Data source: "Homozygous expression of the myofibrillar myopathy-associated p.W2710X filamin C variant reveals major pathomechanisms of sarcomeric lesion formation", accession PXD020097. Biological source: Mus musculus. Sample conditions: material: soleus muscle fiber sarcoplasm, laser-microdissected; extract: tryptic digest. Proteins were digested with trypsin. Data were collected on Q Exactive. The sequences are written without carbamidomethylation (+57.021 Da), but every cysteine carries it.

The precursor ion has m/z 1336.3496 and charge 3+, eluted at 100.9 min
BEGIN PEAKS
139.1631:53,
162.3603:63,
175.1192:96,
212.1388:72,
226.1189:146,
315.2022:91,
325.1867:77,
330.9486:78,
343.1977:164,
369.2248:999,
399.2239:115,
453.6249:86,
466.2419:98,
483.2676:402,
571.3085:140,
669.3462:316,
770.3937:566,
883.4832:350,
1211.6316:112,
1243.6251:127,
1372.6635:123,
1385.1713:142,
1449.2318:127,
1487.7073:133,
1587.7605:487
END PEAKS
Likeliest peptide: ATAVVEVNVLDKPGPPAAFDITDVTNESCLLTWNPPR, probable
Modifications: only the fixed ones
Share of listed intensity explained: 83%
Bond coverage: 11 of 36
Observed mass: 4006.027 Da
Ions assigned:
175.1192  y1
226.1189  b3-H2O
315.2022  a4
325.1867  b4-H2O
343.1977  b4
369.2248  y3
399.2239  internal-AVVE
466.2419  y4-NH3
483.2676  y4
571.3085  b6
669.3462  y5
770.3937  y6
883.4832  b9
1243.6251  y10
1372.6635  y11
1587.7605  y13